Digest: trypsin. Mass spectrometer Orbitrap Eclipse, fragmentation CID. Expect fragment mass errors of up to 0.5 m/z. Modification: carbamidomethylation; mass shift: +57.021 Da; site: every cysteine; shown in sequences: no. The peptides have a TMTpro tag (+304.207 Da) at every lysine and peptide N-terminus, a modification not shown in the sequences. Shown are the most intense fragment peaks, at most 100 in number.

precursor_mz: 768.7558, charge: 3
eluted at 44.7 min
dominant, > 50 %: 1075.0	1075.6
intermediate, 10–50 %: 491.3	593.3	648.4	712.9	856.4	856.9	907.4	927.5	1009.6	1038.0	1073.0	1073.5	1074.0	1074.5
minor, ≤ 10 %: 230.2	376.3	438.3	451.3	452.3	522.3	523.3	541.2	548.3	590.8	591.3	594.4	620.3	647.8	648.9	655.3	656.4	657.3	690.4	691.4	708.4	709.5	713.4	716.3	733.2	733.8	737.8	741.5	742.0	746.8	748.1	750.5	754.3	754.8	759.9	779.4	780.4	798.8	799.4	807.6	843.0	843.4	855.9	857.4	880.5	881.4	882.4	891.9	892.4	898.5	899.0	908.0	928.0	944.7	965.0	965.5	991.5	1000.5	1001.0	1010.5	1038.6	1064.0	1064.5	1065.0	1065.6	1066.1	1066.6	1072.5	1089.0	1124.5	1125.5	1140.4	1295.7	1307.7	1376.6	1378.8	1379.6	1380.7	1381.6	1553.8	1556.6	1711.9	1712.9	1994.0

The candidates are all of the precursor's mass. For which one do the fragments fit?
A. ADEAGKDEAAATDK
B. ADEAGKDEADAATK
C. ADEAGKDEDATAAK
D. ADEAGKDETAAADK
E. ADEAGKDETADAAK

E; ADEAGKDETADAAK. The b and y ions that match come to 19 for A, 19 for B, 24 for C, 22 for D and 27 for E.

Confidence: 99%
Peak labels:
| m/z | ion |
|---|---|
| 376.3 | b1 |
| 451.3 | y1 |
| 452.3 | y1 13C |
| 491.3 | b2 |
| 522.3 | y2 |
| 523.3 | y2 13C |
| 593.3 | y3 |
| 594.4 | y3 13C |
| 620.3 | b3 |
| 648.4 | b7²⁺ |
| 708.4 | y4 |
| 709.5 | y4 13C |
| 712.9 | b8²⁺ |
| 779.4 | y5 |
| 780.4 | y5 13C |
| 798.8 | b10²⁺ |
| 807.6 | y10²⁺ |
| 843.0 | y11²⁺ |
| 856.4 | b11²⁺ |
| 880.5 | y6 |
| 881.4 | y6 13C |
| 891.9 | b12²⁺ |
| 907.4 | y12²⁺ |
| 927.5 | b13²⁺ |
| 965.0 | y13²⁺ |
| 991.5 | y7-H2O |
| 1009.6 | y7 |
| 1010.5 | y7 13C |
| 1124.5 | y8 |
| 1125.5 | y8 13C |
| 1295.7 | b7 |
| 1711.9 | b11 |
| 1712.9 | b11 13C |